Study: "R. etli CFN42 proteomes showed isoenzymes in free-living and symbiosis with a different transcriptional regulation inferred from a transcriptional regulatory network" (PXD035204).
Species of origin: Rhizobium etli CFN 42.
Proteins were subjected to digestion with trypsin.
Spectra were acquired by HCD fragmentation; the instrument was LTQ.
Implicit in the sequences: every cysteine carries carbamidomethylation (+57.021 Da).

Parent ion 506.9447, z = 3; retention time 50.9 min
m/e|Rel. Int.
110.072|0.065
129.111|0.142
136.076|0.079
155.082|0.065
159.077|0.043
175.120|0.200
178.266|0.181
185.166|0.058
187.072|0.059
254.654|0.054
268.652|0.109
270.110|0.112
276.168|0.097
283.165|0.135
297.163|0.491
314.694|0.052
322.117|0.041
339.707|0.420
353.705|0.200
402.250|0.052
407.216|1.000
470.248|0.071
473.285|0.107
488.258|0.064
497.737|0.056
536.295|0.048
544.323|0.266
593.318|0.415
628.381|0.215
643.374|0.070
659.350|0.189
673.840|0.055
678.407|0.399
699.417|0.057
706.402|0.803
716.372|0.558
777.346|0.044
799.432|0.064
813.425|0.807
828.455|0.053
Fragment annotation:
175.120  y(1)
402.250  y(3)
473.285  y(4)
544.323  y(5)
659.350  y(6)
716.372  y(7)
813.425  y(8)
407.216  y(8)^2+
536.295  b(4)
268.652  b(4)^2+
593.318  b(5)
297.163  b(5)^2+
706.402  b(6)
353.705  b(6)^2+
488.258  b(9)^2+
678.407  a(6)
155.082  int PG
159.077  int DA-CO
187.072  int DA
270.110  int PGD
110.072  H immonium
Sequence: IREHGLPGDAANLR (99%)
PTMs: none
Chemical formula: C64H107N23O20
Calculated monoisotopic mass: 1517.8063 Da
Precursor error: +3.9 ppm
Bond coverage: 9 of 13
Protein match: Carbamoyl phosphate synthase large chain (carB, Q2K603)
Protein positions: 532-545
Protein's organism: Rhizobium etli